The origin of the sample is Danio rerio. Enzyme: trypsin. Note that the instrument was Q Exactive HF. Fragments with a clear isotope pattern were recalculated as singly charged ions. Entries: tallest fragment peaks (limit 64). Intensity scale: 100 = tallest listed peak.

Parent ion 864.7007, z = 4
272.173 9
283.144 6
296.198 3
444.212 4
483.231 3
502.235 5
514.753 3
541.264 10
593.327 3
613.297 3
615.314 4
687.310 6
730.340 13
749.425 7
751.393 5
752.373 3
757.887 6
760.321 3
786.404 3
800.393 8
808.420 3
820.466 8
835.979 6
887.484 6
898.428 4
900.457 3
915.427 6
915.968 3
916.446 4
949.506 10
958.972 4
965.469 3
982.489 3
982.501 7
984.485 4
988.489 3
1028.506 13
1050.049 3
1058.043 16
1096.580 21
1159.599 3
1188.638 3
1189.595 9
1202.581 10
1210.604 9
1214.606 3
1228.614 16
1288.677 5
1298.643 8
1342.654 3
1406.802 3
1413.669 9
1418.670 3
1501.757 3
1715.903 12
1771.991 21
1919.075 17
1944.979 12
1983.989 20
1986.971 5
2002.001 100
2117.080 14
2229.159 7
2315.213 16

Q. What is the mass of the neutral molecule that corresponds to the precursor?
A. 3454.774 Da [(m/z − 1.00728) × 4].

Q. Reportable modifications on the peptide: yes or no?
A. No, there is none to report.

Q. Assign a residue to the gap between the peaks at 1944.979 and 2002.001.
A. The distance between the peaks is 57.022, which fits the residue mass of glycine (G), 57.021.

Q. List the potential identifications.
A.
  LDPNTPNYLLSLLGNDTLNVVTSDHRPFTTK (99%)

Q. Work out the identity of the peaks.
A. int(NDTL) = 444.212 | b5 = 541.264 | y5 = 593.327 | int(PNTPNY) = 687.310 | y6 = 749.425 | y13(2+) = 751.393 | b8 = 915.427 | y16(2+) = 915.968 | y8-NH3 = 984.485 | b9 = 1028.506 | y19(2+) = 1058.043 | y10 = 1189.595 | b11-H2O = 1210.604 | b11 = 1228.614 | y11 = 1288.677 | y13 = 1501.757 | y15 = 1715.903 | y17 = 1944.979 | y18-H2O = 1983.989 | y18 = 2002.001 | y21 = 2315.213

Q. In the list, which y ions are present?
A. y5, y6, y10, y11, y13, y15, y16, y17, y18, y19 and y21.

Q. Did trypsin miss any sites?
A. No missed cleavages.

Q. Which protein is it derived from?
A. Collapsin response mediator protein 5.1 (dpysl5a, Q52PJ7), residues 302 to 332.